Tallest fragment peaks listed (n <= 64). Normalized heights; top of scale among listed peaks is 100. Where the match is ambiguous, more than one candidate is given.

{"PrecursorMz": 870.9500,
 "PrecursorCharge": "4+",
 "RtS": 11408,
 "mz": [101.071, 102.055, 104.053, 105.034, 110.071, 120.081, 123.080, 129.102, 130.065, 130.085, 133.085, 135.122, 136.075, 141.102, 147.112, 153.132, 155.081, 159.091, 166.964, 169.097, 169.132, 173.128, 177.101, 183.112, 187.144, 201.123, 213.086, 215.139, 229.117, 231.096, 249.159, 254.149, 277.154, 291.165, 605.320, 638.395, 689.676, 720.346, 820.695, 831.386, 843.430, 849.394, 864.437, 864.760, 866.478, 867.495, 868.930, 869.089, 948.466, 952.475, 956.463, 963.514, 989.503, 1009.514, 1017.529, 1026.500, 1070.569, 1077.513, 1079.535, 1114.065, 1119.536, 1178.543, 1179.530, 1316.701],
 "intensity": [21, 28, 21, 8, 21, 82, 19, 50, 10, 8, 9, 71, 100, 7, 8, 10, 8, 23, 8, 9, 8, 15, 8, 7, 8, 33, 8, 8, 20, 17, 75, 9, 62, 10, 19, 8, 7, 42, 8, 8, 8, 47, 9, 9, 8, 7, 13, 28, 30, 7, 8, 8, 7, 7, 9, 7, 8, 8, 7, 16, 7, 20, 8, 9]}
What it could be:
1. IYVDDGLISLQVKQKGADFLVTEVEN[Deamidated]GGSLGSK | probable
Modified residues: deamidation on N26
Calculated monoisotopic mass: 3479.8035 Da
Share of listed intensity explained: 62%
Protein match: Pyruvate kinase PKM (PKM, P14618)
Taxon: Homo sapiens
Observed mass: 3479.771 Da
Residues the ladder does not order: I1-Y2, V3-V12, K13-V21, G27-L30, G31-S32
Annotation:
101.071	immonium Q
102.055	immonium E
120.081	immonium F
129.102	y1-H2O
130.085	y1-NH3
136.075	immonium Y
147.112	y1
173.128	int. IS-CO
183.112	int. IS-H2O
201.123	int. IS
213.086	int. TE-H2O
229.117	int. EV
231.096	int. TE
249.159	a2
277.154	b2
291.165	y3
605.320	y7
720.346	y8
831.386	y9-H2O
849.394	y9
948.466	y10
963.514	b18-H2O++
1077.513	y11
1178.543	y12
1316.701	b12

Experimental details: Derived from Homo sapiens. The peptides come from proteins digested with trypsin. Which fragmentation method? HCD.